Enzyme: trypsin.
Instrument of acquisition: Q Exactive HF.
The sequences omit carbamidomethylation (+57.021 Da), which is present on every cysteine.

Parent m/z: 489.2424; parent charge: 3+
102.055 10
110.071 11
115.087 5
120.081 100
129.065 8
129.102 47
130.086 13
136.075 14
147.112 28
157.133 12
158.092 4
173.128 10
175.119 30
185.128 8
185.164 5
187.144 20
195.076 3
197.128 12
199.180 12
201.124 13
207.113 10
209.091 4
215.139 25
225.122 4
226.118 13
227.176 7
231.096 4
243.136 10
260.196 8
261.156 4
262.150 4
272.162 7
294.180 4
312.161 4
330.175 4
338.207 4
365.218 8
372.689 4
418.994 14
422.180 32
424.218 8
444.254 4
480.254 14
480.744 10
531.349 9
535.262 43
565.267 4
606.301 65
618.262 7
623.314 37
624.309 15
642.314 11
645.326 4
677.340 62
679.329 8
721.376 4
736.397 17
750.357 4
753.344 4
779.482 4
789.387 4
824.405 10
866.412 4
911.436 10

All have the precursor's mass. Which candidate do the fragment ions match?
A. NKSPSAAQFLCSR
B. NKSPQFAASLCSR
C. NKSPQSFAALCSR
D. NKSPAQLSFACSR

C

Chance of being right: 90%
Fragment annotation: 120.081 = immonium F, 606.301 = y5, 677.340 = y6, 535.262 = y4, 422.180 = y3, 175.119 = y1, 624.309 = b6-H2O, 226.118 = b2-NH3, 157.133 = AL-CO internal, 642.314 = b6, 824.405 = y7, 911.436 = y8, 185.128 = AL internal, 262.150 = y2, 789.387 = b7, 330.175 = b3, 158.092 = y1-NH3